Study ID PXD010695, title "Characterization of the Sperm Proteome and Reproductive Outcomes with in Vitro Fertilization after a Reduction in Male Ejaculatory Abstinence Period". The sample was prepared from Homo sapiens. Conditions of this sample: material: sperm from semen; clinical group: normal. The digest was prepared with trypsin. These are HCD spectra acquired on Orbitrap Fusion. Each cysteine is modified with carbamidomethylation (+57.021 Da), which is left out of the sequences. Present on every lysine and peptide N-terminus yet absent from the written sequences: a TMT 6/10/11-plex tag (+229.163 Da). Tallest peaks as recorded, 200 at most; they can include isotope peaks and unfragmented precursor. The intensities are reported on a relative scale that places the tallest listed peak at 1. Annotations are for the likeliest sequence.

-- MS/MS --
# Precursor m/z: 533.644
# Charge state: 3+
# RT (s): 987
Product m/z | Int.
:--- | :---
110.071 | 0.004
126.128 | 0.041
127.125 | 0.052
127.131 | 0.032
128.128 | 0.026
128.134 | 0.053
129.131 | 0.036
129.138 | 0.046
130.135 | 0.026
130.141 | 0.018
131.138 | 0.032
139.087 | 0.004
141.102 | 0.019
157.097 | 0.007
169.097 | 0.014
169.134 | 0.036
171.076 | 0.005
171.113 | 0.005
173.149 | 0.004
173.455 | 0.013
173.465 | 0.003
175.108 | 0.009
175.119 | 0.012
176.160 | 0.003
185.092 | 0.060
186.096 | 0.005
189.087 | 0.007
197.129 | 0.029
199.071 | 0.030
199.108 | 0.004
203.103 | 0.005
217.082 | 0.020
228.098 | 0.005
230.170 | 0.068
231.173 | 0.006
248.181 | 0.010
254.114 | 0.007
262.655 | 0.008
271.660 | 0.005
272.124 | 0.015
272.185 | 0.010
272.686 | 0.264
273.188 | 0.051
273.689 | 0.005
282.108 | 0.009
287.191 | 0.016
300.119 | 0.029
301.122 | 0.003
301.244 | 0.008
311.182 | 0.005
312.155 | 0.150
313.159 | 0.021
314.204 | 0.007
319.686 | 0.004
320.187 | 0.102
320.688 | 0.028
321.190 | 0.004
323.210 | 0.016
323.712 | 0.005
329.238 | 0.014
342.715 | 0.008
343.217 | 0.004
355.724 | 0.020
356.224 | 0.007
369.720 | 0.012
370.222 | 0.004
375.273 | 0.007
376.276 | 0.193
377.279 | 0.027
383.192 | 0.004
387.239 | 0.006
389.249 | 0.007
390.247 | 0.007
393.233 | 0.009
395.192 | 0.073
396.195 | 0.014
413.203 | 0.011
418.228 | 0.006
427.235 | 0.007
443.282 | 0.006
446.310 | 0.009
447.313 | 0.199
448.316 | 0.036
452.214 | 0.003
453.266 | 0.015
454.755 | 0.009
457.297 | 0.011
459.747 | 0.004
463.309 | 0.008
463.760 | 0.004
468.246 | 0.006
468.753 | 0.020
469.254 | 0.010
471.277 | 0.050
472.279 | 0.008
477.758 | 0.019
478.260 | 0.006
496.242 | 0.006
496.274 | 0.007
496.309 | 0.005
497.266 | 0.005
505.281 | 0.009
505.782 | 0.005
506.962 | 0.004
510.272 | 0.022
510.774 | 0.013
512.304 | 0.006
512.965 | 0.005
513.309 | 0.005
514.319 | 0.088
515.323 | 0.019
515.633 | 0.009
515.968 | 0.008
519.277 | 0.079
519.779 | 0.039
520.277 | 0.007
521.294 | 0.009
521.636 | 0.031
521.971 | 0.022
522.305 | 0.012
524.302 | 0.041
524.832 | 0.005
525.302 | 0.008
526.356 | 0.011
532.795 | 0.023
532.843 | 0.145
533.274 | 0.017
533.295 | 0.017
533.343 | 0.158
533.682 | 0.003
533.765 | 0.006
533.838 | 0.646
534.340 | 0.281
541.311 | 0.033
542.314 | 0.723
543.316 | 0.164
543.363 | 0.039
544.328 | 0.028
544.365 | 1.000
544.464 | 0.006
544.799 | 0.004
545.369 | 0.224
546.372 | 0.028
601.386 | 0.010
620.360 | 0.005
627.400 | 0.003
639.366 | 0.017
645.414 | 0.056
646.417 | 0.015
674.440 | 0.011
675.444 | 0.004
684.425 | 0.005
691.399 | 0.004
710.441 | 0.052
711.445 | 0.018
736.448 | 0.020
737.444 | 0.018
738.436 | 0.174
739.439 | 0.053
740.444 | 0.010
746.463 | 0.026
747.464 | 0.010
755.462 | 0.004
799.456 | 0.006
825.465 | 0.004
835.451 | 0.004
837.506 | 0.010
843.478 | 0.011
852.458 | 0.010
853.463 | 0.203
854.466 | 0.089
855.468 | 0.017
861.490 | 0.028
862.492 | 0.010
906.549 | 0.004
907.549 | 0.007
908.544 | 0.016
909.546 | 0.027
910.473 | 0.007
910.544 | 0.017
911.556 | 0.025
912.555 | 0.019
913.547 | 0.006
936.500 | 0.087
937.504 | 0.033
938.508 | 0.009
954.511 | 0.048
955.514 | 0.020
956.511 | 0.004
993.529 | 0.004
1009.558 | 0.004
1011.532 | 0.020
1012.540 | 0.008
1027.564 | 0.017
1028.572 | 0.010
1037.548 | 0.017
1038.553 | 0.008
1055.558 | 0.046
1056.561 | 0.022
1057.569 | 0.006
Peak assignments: y1+ +K = 376.28; y2+ +A = 447.31; y3+ +P = 544.37; y3++ = 272.69; y4+ +T = 645.41; y4++ = 323.21; y5+ +T = 746.46; y6+ +D = 861.49; b1+ +G = 287.19; b3+ +PS = 471.28; b4+ +A = 542.31; b5+ +P = 639.37; b6+ +V = 738.44; b7+ +D = 853.46; b8+ +T = 954.51; b9+ +T = 1055.56; y3-H2O+ = 526.36; y4-H2O+ = 627.40; y4-H2O++ = 314.20; y6-H2O+ = 843.48; b3-H2O+ = 453.27; b4-H2O+ = 524.30; b7-H2O+ = 835.45; b8-H2O+ = 936.50; b9-H2O+ = 1037.55; a3+ = 443.28; a4+ = 514.32; a6+ = 710.44; a7+ = 825.47; a9+ = 1027.56; internal AP-CO = 141.10; internal PS-CO = 157.10; internal AP = 169.10; internal PV-CO = 169.13; internal TP-CO = 171.11; internal TT-CO = 175.11; internal PS = 185.09; internal DT-CO = 189.09; internal PV = 197.13; internal DT-H2O = 199.07; internal TP = 199.11; internal TT = 203.10; internal DT = 217.08; internal PVD = 312.16; internal APVD = 383.19; internal PVDT = 413.20; whole tag = 230.17; tag reporter = 126.13; tag reporter = 127.13; tag reporter = 127.13; tag reporter = 128.13; tag reporter = 128.13; tag reporter = 129.13; tag reporter = 129.14; tag reporter = 130.14; tag reporter = 130.14; tag reporter = 131.14; internal PS isotope = 186.10; whole tag isotope = 231.17; y3++ isotope = 273.19; y3++ 2nd isotope = 273.69; internal PVD isotope = 313.16; y4++ isotope = 323.71; y1+ isotope = 377.28; y2+ isotope = 448.32; b3+ isotope = 472.28; a4+ isotope = 515.32; b4-H2O+ isotope = 525.30; b4+ isotope = 543.32; y3+ isotope = 545.37; y3+ 2nd isotope = 546.37; y4+ isotope = 646.42; a6+ isotope = 711.45; b6+ isotope = 739.44; b6+ 2nd isotope = 740.44; y5+ isotope = 747.46; b7+ isotope = 854.47; b7+ 2nd isotope = 855.47; y6+ isotope = 862.49; b8-H2O+ isotope = 937.50; b8-H2O+ 2nd isotope = 938.51; b8+ isotope = 955.51; b8+ 2nd isotope = 956.51; a9+ isotope = 1028.57; b9-H2O+ isotope = 1038.55; b9+ isotope = 1056.56; b9+ 2nd isotope = 1057.57
Putative peptide: GPSAPVDTTPAK, 99%
Molecular formula: C65[13C]8H121N15[15N]2O22
Matched intensity: 67%
Cleavages seen: 10 of 11
Protein's organism: Homo sapiens
Order not fixed by the main ion series: P2-S3